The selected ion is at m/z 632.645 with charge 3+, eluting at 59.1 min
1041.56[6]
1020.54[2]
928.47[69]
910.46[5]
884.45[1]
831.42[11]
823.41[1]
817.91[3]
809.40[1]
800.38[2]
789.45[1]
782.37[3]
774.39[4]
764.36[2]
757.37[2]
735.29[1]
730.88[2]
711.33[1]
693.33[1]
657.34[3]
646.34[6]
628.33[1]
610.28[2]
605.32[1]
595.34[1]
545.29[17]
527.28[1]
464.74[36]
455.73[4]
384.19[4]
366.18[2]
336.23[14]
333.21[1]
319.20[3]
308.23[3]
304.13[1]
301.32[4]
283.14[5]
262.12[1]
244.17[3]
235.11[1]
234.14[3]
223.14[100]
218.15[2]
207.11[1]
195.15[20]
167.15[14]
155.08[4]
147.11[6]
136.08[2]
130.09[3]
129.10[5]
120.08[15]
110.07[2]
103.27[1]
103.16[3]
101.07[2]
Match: GGFSSFSQATHSAAGAVVSK
Certainty: 90%
Formula: C82H126N24O28
Calculated mass: 1894.9173 Da
Bond coverage: 8 of 19
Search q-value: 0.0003
Order taken from the database: G1-F3, S7-H11, S12-V17
Ions assigned:
m/z 101.07: immonium Q
m/z 110.07: immonium H
m/z 120.08: immonium F
m/z 129.10: y1-H2O+
m/z 130.09: y1-NH3+
m/z 147.11: y1+
m/z 234.14: y2+
m/z 262.12: b3+
m/z 333.21: y3+
m/z 605.32: y13-NH3++
m/z 657.34: y14++
m/z 730.88: y15++
m/z 774.39: y16++
m/z 782.37: b17++
m/z 789.45: y9+
m/z 809.40: y17-NH3++
m/z 817.91: y17++

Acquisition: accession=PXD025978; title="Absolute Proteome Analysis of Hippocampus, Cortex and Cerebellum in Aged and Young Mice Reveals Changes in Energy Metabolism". Sample source (organism): Mus musculus. The sample: strain: C57BL/10J; extract: SDS lysate, MED FASP LysC and trypsin digest. Protease for the digest: trypsin. The peptide ions were fragmented by HCD; the mass spectrometer was Q Exactive HF.